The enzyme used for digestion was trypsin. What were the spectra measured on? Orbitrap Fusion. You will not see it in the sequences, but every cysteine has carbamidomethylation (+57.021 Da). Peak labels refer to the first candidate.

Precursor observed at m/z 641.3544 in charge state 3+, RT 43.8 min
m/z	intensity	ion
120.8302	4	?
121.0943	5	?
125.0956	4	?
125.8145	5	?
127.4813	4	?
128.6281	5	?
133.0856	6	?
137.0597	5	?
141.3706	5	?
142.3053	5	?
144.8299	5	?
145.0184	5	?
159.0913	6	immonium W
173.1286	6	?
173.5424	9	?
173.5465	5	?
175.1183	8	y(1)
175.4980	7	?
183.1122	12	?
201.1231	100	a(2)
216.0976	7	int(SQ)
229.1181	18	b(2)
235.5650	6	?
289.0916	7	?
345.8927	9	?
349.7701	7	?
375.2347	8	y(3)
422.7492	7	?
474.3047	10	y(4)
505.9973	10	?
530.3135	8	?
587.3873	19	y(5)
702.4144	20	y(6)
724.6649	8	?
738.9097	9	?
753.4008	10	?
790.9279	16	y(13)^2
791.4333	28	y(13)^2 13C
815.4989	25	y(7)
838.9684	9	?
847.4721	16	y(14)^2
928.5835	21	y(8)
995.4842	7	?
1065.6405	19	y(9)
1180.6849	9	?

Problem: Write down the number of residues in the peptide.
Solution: Residues: 16.

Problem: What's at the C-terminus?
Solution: Arginine, R.

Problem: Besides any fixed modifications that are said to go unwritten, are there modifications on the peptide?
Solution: Modifications to report: none.

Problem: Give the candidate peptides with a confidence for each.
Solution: DILSQWNHLLDLVSLR (secure, 99%)